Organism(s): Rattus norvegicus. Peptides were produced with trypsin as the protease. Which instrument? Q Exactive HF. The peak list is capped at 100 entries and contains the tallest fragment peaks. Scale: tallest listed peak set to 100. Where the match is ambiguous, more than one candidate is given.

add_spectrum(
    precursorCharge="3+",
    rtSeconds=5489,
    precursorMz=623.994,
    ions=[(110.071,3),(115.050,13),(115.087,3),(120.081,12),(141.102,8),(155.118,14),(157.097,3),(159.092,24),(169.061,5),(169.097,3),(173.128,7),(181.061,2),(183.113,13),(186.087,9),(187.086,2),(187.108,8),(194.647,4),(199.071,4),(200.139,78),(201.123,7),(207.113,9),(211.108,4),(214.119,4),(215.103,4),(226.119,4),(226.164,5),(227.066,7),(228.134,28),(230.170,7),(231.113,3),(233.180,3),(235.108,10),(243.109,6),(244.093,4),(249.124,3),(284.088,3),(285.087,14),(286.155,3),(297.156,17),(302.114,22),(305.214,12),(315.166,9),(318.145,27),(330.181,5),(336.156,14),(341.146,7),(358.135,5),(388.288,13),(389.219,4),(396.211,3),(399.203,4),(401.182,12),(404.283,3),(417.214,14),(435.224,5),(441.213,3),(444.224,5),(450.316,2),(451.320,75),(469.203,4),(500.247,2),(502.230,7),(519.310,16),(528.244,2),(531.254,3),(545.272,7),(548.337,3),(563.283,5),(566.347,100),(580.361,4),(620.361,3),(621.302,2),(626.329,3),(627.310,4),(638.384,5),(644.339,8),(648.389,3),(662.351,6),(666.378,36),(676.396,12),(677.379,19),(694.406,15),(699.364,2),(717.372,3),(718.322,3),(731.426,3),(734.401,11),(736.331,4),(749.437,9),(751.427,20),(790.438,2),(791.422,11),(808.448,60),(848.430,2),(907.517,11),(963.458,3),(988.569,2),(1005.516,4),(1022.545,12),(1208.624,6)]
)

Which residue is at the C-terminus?
K, lysine.

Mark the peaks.
115.050 (int. GG) | 120.081 (imm. F) | 157.097 (int. VG) | 159.092 (imm. W) | 173.128 (int. IS-CO) | 183.113 (int. IS-H2O) | 186.087 (int. GQ) | 187.108 (int. DV-CO) | 200.139 (a2) | 201.123 (int. IS) | 207.113 (int. SF-CO) | 211.108 (b2-NH3) | 214.119 (int. VGG) | 215.103 (int. DV) | 226.164 (y1(2+)) | 228.134 (b2) | 231.113 (int. FT-H2O) | 235.108 (int. SF) | 243.109 (int. GGQ) | 244.093 (int. QD) | 249.124 (int. FT) | 286.155 (int. VW) | 297.156 (b3-H2O) | 302.114 (int. WD) | 305.214 (cleaved tag) | 315.166 (b3) | 318.145 (int. SFT-H2O) | 336.156 (int. SFT) | 358.135 (int. GGQD) | 396.211 (y5-NH3(2+)) | 401.182 (int. VWD) | 435.224 (int. SFTV) | 444.224 (b4-H2O) | 451.320 (y1) | 500.247 (int. VWDV) | 502.230 (int. TVWD) | 545.272 (b5-H2O) | 548.337 (y2-H2O) | 563.283 (b5) | 566.347 (y2) | 644.339 (b6-H2O) | 662.351 (b6) | 676.396 (y3-H2O) | 677.379 (y3-NH3) | 694.406 (y3) | 734.401 (y4-NH3) | 751.427 (y4) | 790.438 (y5-H2O) | 791.422 (y5-NH3) | 808.448 (y5) | 848.430 (b7) | 907.517 (y6) | 963.458 (b8) | 1005.516 (y7-NH3) | 1022.545 (y7) | 1208.624 (y8)

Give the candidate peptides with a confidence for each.
1) NISFTVWDVGGQDK(tmtpro) | 99%